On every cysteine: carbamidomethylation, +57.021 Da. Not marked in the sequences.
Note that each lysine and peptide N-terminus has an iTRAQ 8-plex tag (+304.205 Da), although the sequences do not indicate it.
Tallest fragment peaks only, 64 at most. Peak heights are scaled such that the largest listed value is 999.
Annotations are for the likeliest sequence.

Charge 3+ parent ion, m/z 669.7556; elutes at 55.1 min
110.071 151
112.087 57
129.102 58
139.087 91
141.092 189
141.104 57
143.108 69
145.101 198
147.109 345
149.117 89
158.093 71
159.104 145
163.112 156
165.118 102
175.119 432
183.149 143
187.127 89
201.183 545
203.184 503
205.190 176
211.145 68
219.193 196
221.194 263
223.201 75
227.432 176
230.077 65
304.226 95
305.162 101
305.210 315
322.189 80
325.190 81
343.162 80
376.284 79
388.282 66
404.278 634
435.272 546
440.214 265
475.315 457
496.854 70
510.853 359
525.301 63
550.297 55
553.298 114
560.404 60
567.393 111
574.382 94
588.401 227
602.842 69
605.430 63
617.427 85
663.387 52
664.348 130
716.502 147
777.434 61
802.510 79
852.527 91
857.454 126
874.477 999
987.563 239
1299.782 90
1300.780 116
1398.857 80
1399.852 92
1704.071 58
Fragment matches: 112.087 (R-NH3 immonium), 158.093 (y1-NH3), 175.119 (y1), 183.149 (IP-CO internal), 211.145 (IP internal), 230.077 (ND internal), 305.162 (y2-NH3), 305.210 (cleaved tag), 322.189 (y2), 325.190 (PLN internal), 343.162 (LND internal), 376.284 (a1), 404.278 (b1), 435.272 (y3), 440.214 (PLND internal), 475.315 (b2), 510.853 (b4++), 550.297 (y4), 553.298 (PLNDI internal), 560.404 (a3), 567.393 (b5++), 588.401 (b3), 617.427 (ALK internal), 664.348 (y5), 777.434 (y6), 802.510 (y11++), 857.454 (y7-NH3), 874.477 (y7), 987.563 (y8)
Hits:
#1 VALKIPLNDIFR	firm, 99%
PTMs: only the fixed ones; Matched intensity: 55%; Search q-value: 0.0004; From protein: Lysosome-associated membrane glycoprotein 2 (LAMP2, A0A452EDI0); Position in protein: 231-242; Organism: Capra hircus; Order not fixed by the main ion series: none

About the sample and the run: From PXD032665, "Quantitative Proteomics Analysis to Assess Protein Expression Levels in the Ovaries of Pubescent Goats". Origin (species): Capra hircus. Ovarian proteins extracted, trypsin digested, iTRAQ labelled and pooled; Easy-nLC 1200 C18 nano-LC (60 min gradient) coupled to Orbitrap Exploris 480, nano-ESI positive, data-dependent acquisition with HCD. Sample details: strain: Anhui white goat; material: ovary; itraq mix: prepubertal and pubertal ovaries. Proteins were cut into peptides with trypsin.